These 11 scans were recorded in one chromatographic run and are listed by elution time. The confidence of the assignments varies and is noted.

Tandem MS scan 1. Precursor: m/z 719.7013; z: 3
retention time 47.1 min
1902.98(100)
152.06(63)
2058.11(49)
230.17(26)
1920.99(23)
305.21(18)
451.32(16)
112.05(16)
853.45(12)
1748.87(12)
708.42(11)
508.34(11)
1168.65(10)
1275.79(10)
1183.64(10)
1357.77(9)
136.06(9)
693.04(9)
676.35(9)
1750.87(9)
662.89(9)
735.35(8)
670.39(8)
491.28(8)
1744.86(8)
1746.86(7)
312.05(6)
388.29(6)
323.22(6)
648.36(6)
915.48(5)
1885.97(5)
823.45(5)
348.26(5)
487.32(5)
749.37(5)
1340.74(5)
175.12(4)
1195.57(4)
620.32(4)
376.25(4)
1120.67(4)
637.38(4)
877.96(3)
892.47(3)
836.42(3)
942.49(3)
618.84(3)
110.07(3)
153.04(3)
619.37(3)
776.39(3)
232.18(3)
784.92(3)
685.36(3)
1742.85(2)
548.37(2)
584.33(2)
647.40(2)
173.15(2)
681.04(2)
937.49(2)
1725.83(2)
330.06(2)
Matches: {"[+304.2071]-ADEDK[+304.2071]S[+79.9663]DAEGK[+304.2071]": 0.99}
Modified residues: a TMTpro tag on the N-terminus, a TMTpro tag on K5, phosphorylation on S6 and a TMTpro tag on K11 | Monoisotopic mass: 2156.0820 Da
Peaks accounted for:
305.21  tag ion
348.26  a1
376.25  b1
451.32  y1
491.28  b2
508.34  y2
584.33  b5^2
618.84  b6-H3PO4^2
619.37  y3-H2O
620.32  b3
637.38  y3
662.89  y7-H3PO4^2
676.35  b7-H3PO4^2
708.42  y4
735.35  b4
776.39  b9-H3PO4^2
784.92  y9-H3PO4^2
823.45  y5
892.47  y6-H3PO4

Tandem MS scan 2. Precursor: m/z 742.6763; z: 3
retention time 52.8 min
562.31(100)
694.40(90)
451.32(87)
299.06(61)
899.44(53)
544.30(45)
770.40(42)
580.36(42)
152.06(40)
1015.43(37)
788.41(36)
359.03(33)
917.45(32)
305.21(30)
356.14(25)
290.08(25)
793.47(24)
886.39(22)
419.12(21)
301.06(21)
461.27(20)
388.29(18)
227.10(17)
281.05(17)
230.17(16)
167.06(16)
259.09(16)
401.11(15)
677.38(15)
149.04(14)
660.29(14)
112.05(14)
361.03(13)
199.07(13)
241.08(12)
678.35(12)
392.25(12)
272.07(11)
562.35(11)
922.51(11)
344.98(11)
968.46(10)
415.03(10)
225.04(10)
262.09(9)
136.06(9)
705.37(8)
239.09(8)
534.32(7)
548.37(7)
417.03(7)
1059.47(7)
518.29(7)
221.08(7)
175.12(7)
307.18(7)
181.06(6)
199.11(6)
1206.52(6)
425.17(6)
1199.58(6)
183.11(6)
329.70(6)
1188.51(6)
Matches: {"[+304.2071]-SS[+79.9663]TPEEC[+57.0215]EEVNEK[+304.2071]": 0.65, "[+304.2071]-SST[+79.9663]PEEC[+57.0215]EEVNEK[+304.2071]": 0.35}
Peaks accounted for (first sequence):
199.11  internal TP
227.10  internal PE
241.08  internal EE-H2O
259.09  internal EE
262.09  internal EC[+57.0215]-CO
272.07  internal EC[+57.0215]-H2O
290.08  internal EC[+57.0215]
305.21  tag ion
356.14  internal PEE
392.25  b1
401.11  internal EEC[+57.0215]-H2O
419.12  internal EEC[+57.0215]
451.32  y1
461.27  b2-H3PO4
562.31  b3-H3PO4
562.35  y2-H2O
580.36  y2
660.29  b3
677.38  y3-NH3
694.40  y3
788.41  b5-H3PO4
793.47  y4
886.39  b5
917.45  b6-H3PO4
922.51  y5
1015.43  b6
1206.52  b8-H3PO4

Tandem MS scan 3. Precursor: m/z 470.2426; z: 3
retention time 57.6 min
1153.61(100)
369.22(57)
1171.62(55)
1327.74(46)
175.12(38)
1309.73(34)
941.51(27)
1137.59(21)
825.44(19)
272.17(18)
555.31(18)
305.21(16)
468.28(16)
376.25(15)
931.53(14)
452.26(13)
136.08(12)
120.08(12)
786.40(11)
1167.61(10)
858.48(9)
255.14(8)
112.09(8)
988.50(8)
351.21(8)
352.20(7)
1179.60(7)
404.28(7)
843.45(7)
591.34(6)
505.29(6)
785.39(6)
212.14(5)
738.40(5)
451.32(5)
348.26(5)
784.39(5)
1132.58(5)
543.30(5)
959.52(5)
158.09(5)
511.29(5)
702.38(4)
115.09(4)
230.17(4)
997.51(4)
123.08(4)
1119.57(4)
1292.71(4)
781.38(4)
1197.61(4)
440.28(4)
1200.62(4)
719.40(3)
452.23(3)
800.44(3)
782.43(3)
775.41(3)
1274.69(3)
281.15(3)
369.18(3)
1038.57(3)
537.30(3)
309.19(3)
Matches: {"[+304.2071]-YSFRT[+79.9663]PPR at M+1": 0.99}
Modified residues: a TMTpro tag on the N-terminus and phosphorylation on T5 | Monoisotopic mass: 1406.7032 Da
Peaks accounted for:
112.09  immonium R-NH3
120.08  immonium F
136.08  immonium Y
158.09  y1-NH3
175.12  y1
255.14  y2-NH3
272.17  y2
305.21  tag ion
351.21  y3-H2O
352.20  y3-NH3
369.22  y3
440.28  a1
452.26  y4-H3PO4
468.28  b1
537.30  b2-H2O
555.31  b2
702.38  b3
858.48  b4
941.51  b5-H3PO4
1038.57  b6-H3PO4

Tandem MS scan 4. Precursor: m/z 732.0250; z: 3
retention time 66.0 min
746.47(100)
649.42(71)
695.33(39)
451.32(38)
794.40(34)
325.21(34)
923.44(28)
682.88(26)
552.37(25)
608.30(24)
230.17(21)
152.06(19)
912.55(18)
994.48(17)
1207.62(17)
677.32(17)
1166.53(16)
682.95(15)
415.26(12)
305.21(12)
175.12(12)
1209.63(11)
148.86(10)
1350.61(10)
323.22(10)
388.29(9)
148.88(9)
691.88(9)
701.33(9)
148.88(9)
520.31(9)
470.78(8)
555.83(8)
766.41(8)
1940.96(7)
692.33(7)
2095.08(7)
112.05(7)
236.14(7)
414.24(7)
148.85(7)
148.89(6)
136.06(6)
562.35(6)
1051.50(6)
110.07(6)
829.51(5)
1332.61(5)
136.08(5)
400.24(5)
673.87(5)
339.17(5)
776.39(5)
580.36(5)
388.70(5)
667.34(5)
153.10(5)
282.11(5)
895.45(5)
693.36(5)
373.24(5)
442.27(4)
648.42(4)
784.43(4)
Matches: {"[+304.2071]-GMDSVEAGDTT[+79.9663]PPTK[+304.2071]": 0.98}
Modified residues: a TMTpro tag on the N-terminus, phosphorylation on T11 and a TMTpro tag on K15 | Monoisotopic mass: 2193.0522 Da | Peptide ends: one end was not made by the enzyme
Peaks accounted for:
305.21  tag ion
325.21  y3^2
415.26  y5-H3PO4^2
451.32  y1
552.37  y2
608.30  b3
649.42  y3
667.34  a4
677.32  b4-H2O
695.33  b4
746.47  y4
766.41  a5
776.39  b5-H2O
794.40  b5
829.51  y5-H3PO4
895.45  a6
923.44  b6
994.48  b7
1051.50  b8
1166.53  b9
1350.61  b11-H3PO4

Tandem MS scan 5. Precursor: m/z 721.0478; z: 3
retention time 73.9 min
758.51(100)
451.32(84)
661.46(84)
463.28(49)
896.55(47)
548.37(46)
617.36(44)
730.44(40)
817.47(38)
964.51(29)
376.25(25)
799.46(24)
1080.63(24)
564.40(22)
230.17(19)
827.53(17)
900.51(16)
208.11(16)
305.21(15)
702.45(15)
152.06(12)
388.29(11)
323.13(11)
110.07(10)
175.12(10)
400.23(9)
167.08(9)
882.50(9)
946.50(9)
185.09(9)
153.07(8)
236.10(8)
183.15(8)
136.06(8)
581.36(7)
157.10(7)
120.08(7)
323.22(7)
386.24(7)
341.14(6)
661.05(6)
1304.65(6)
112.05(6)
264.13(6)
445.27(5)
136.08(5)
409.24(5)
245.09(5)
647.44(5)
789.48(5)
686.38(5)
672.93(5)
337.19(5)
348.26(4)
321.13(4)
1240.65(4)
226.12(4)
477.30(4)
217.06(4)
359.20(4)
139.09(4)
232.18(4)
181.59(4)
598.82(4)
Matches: {"[+304.2071]-ASPGLSM[+15.9949]PSSS[+79.9663]PPIK[+304.2071] at M+1": 0.80, "[+304.2071]-ASPGLSM[+15.9949]PSS[+79.9663]SPPIK[+304.2071] at M+1": 0.10, "[+304.2071]-ASPGLSM[+15.9949]PS[+79.9663]SSPPIK[+304.2071] at M+1": 0.10}
Peaks accounted for (first sequence):
157.10  internal SP-CO
167.08  internal SP-H2O
185.09  internal SP
245.09  internal M[+15.9949]P
305.21  tag ion
348.26  a1
376.25  b1
445.27  b2-H2O
451.32  y1
463.28  b2
564.40  y2
598.82  y8^2
617.36  b4
661.46  y3
702.45  a5
730.44  b5
758.51  y4
789.48  a6
799.46  b6-H2O
817.47  b6
827.53  y5-H3PO4
900.51  b7-CH4SO
946.50  b7-H2O
964.51  b7
1304.65  b11-H3PO4

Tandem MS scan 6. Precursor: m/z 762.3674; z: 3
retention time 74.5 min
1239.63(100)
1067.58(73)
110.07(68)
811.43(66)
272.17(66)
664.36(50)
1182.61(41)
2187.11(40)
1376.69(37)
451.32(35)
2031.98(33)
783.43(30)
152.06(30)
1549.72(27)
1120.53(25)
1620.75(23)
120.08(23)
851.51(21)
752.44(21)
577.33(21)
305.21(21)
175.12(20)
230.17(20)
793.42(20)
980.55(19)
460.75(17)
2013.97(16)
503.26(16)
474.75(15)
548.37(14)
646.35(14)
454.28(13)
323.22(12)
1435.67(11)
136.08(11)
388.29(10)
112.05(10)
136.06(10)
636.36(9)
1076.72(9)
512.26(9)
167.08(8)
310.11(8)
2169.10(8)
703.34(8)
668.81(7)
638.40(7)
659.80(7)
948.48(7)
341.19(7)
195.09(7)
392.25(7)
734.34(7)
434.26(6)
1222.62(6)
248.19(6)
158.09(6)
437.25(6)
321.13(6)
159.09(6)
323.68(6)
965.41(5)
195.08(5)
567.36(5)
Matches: {"[+304.2071]-SGQSFHGNSEVNAILS[+79.9663]PR at M+1": 0.45, "[+304.2071]-SGQSFHGN[+0.9840]S[+79.9663]EVNAILSPR": 0.40}
Peaks accounted for (first sequence):
110.07  immonium H
120.08  immonium F
158.09  y1-NH3
175.12  y1
195.09  internal HG
272.17  y2
305.21  tag ion
341.19  y3-H3PO4
392.25  b1
454.28  y4-H3PO4
474.75  b6^2
503.26  b7^2
567.36  y5-H3PO4
577.33  b3
636.36  a4
638.40  y6-H3PO4
646.35  b4-H2O
659.80  b10-NH3^2
664.36  b4
752.44  y7-H3PO4
783.43  a5
793.42  b5-H2O
811.43  b5
851.51  y8-H3PO4
948.48  b6
980.55  y9-H3PO4
1067.58  y10-H3PO4
1620.75  y14

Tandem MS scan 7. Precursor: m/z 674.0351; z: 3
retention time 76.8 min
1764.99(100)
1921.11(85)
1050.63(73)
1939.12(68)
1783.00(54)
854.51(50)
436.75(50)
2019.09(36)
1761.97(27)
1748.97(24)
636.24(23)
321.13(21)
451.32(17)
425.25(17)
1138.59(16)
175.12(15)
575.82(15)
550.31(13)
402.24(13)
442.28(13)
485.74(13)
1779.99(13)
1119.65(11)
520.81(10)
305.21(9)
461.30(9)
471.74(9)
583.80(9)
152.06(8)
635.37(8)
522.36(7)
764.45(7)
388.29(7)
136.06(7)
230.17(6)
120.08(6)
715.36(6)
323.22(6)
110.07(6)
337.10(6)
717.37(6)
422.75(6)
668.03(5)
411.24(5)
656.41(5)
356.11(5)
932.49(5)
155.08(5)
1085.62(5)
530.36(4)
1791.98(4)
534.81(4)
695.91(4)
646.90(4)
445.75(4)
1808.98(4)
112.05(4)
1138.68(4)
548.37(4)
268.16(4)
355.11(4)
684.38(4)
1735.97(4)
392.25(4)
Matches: {"[+304.2071]-SASPRS[+79.9663]PVPTTLPGLR": 0.99}
Modified residues: a TMTpro tag on the N-terminus and phosphorylation on S6 | Monoisotopic mass: 2019.0839 Da | Peptide ends: one end was not made by the enzyme
Peaks accounted for:
175.12  y1
268.16  internal LPG
305.21  tag ion
392.25  b1
402.24  b5^2
425.25  y4-NH3
436.75  b6-H3PO4^2
442.28  y4
485.74  b6^2
534.81  b8-H3PO4^2
550.31  b3
583.80  b8^2
656.41  y6
668.03  prec-H2O^3
684.38  b11-H3PO4^2
854.51  y8
1050.63  y10
1119.65  y11-H3PO4

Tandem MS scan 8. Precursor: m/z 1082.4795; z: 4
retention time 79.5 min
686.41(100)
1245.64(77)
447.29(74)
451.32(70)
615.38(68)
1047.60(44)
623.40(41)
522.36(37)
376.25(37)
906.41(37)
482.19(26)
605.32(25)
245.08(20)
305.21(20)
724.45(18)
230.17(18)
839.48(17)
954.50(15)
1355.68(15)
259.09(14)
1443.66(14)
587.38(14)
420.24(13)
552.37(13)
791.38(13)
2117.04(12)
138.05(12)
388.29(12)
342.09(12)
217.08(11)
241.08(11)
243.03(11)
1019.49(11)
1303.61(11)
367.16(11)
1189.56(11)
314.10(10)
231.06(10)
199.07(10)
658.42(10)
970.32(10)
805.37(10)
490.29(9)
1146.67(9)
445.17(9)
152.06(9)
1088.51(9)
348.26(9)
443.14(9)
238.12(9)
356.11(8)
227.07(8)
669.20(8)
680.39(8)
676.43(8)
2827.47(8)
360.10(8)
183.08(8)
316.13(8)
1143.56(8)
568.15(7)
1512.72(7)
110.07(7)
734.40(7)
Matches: {"[+304.2071]-GQN[+0.9840]GEDLS[+79.9663]T[+79.9663]GGASPSAEGEPMSESLVQPGHDSEATK[+304.2071] at M+1": 0.90}
Modified residues: a TMTpro tag on the N-terminus, deamidation on N3, phosphorylation on S8, phosphorylation on T9 and a TMTpro tag on K36 | Monoisotopic mass: 4324.8853 Da
Peaks accounted for:
110.07  immonium H
305.21  tag ion
316.13  internal PMS
420.24  y5^2
445.17  internal EPMS
451.32  y1
490.29  b2
552.37  y2
605.32  b3
623.40  y3
791.38  b5
839.48  y5
906.41  b6
954.50  y6
1019.49  b7
1088.51  b8-H3PO4
1245.64  y9
1355.68  y10-H2O
2117.04  y17

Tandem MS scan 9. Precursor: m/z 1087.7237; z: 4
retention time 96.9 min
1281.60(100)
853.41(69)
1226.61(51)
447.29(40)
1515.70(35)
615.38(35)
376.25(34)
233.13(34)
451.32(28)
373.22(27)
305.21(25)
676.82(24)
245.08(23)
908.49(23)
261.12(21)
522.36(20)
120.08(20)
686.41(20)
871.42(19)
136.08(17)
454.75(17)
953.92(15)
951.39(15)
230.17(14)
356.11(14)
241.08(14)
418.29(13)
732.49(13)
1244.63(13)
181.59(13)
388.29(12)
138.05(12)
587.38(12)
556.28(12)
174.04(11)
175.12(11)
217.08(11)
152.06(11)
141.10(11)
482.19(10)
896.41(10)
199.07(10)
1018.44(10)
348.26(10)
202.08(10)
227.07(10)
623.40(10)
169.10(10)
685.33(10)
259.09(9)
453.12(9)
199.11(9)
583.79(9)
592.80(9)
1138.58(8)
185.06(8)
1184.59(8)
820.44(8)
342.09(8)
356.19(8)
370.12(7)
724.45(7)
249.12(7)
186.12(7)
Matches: {"[+304.2071]-RANFDEENAYFEDEEEDSSNVDLPYIPAENS[+79.9663]PTR at M+1": 0.50, "[+304.2071]-RANFDEEN[+0.9840]AY[+79.9663]FEDEEEDSSNVDLPYIPAENSPTR": 0.10}
Peaks accounted for (first sequence):
120.08  immonium F
136.08  immonium Y
175.12  y1
305.21  tag ion
356.19  y3-NH3
373.22  y3
454.75  b5^2
556.28  y5-H3PO4
583.79  b7^2
685.33  y6-H3PO4
853.41  y8-H3PO4
908.49  b5
951.39  y8
1226.61  y11-H3PO4

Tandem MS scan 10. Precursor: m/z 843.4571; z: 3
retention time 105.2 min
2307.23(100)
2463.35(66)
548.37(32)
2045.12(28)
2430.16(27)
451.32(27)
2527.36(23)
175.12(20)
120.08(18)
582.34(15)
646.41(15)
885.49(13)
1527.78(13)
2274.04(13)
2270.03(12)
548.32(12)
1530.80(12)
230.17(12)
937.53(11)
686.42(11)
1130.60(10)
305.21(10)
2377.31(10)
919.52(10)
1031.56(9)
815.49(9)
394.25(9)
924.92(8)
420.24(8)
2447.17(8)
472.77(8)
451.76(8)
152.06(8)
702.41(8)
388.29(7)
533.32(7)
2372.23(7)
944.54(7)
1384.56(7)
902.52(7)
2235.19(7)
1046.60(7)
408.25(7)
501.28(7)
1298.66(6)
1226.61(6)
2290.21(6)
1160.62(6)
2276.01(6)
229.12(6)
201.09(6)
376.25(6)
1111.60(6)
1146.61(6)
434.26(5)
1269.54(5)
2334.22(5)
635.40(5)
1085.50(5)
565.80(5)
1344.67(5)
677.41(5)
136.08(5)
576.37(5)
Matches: {"[+304.2071]-DLLFGSIVAM[+15.9949]EEPTRPIYR at M+1": 0.99}
Modified residues: a TMTpro tag on the N-terminus and oxidation on M10 | Monoisotopic mass: 2526.3477 Da
Peaks accounted for:
120.08  immonium F
136.08  immonium Y
175.12  y1
305.21  tag ion
420.24  b1
451.76  y7^2
533.32  b2
548.32  y4
646.41  b3
885.49  y7-NH3
902.52  y7
919.52  b6-H2O
937.53  b6
1031.56  y8
2527.36  prec

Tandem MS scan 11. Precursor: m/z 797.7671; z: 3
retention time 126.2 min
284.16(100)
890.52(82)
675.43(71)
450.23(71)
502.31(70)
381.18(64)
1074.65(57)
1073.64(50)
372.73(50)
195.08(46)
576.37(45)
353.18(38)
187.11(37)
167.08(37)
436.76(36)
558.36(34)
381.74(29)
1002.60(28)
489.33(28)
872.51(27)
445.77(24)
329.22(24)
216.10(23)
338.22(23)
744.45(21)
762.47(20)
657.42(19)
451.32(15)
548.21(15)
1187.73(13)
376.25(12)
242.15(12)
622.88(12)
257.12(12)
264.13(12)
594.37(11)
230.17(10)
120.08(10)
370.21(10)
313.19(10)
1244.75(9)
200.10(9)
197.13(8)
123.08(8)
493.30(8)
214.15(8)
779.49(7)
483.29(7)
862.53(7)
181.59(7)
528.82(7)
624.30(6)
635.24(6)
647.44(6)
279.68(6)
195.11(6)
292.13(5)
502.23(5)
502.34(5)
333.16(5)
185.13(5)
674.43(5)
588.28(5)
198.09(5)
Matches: {"[+304.2071]-ISAVSVAQRVSHELGPS[+79.9663]LR at M+1": 0.35, "[+304.2071]-ISAVSVAQRVS[+79.9663]HELGPSLR at M+1": 0.20}
Peaks accounted for (first sequence):
558.36  b3-H2O
576.37  b3
647.44  a4
657.42  b4-H2O
675.43  b4
744.45  b5-H2O
762.47  b5

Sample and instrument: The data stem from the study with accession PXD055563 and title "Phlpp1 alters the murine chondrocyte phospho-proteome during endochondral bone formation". Sample organism: Mus musculus. The peptides come from proteins digested with trypsin. The instrument in this experiment was Orbitrap Fusion Lumos.